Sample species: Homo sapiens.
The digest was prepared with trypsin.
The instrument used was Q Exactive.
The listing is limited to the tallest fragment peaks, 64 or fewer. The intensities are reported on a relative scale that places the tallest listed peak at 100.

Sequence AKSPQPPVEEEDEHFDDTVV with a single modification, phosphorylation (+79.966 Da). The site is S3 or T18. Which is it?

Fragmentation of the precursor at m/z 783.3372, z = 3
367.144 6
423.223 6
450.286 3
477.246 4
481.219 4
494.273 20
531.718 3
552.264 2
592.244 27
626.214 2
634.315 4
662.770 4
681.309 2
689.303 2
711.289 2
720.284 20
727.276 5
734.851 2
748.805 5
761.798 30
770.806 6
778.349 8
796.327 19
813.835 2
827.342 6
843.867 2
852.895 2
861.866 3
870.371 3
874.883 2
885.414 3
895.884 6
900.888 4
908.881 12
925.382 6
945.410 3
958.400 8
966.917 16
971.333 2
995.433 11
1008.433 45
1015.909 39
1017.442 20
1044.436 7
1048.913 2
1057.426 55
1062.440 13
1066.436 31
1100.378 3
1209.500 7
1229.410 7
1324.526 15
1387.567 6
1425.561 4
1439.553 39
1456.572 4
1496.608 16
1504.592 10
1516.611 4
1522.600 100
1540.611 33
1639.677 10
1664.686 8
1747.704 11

The location is S3: AKS[Phospho]PQPPVEEEDEHFDDTVV. There is a fit between b5 at 592.244, b16(2+) at 958.400 and b17(2+) at 1015.909 and S3, and none between b5 at 592.244, b16(2+) at 958.400 and b17(2+) at 1015.909 and T18.

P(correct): 99%
Labelled peaks: b18-H2O(2+) = 1057.426, b17(2+) = 1015.909, b18(2+) = 1066.436, b5 = 592.244, b18-H3PO4(2+) = 1017.442, b5-H3PO4 = 494.273, b17-H3PO4(2+) = 966.917, b14-H3PO4(2+) = 778.349, b16(2+) = 958.400, b14(2+) = 827.342, b12 = 1387.567, b3 = 367.144, internal-PPVE = 423.223, b13 = 1516.611, b15(2+) = 900.888, y8(2+) = 481.219, b8 = 885.414, b6 = 689.303, internal-PPVEEE = 681.309